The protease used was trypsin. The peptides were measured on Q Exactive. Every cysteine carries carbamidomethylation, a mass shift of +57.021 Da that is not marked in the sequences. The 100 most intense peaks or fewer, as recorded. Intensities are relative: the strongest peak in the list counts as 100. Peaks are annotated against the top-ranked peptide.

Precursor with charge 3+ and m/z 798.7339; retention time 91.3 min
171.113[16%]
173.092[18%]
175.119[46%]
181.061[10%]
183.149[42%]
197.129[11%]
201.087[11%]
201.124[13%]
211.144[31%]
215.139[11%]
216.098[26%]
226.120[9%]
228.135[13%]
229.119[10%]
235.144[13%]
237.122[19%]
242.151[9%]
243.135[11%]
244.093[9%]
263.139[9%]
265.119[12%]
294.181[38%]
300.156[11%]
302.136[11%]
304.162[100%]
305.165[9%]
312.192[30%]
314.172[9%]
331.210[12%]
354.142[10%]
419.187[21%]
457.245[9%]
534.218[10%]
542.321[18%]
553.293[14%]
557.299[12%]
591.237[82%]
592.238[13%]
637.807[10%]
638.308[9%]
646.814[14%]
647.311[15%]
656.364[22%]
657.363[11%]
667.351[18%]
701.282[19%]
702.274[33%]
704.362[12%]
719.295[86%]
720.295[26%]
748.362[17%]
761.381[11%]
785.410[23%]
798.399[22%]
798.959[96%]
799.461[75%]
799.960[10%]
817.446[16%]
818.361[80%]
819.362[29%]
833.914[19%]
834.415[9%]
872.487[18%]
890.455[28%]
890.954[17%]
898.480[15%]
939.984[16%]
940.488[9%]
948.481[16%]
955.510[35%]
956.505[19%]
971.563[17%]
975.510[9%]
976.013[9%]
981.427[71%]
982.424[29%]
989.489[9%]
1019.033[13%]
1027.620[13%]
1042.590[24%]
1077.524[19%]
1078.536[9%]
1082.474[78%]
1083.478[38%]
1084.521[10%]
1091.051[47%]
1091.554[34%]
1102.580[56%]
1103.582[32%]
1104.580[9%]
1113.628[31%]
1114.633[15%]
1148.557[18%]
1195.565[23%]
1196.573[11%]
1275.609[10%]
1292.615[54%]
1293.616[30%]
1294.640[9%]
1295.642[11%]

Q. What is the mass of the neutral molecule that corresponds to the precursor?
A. Neutral mass: 2393.180 Da; formula: (m/z − 1.00728) × 3.

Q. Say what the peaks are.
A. 171.113 internal-LG; 173.092 internal-AE-CO; 175.119 y1; 183.149 internal-PL-CO; 197.129 internal-LT-H2O; 201.087 internal-AE; 201.124 internal-VE-CO; 211.144 internal-PL; 215.139 internal-LT; 226.120 b2-H2O; 228.135 internal-VQ; 229.119 internal-VE; 235.144 internal-YV-CO; 237.122 internal-TY-CO; 243.135 internal-EL; 263.139 internal-YV; 265.119 internal-TY; 294.181 internal-PLT-H2O; 300.156 internal-ELG; 304.162 y2; 305.165 y2 isotope; 312.192 internal-PLT; 314.172 internal-AEL; 419.187 y3; 534.218 y4; 557.299 b5; 591.237 y5; 592.238 y5 isotope; 637.807 y11-H2O²⁺; 638.308 y11-H2O²⁺ isotope; 646.814 y11²⁺; 647.311 y11²⁺ isotope; 656.364 b6; 657.363 b6 isotope; 701.282 y6-H2O; 702.274 y6-NH3; 719.295 y6; 720.295 y6 isotope; 785.410 b7; 818.361 y7; 819.362 y7 isotope; 898.480 b8; 955.510 b9; 956.505 b9 isotope; 981.427 y8; 982.424 y8 isotope; 1082.474 y9; 1083.478 y9 isotope; 1102.580 b10; 1103.582 b10 isotope; 1104.580 b10 2nd isotope; 1195.565 y10; 1196.573 y10 isotope; 1275.609 y11-NH3; 1292.615 y11; 1293.616 y11 isotope

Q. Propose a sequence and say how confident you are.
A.
1) DKAELVELGFPLTYVQGDDER, 0.99

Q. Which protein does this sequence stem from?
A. Uncharacterized protein (MXAN_1359, Q1DCK7), residues 48 to 68.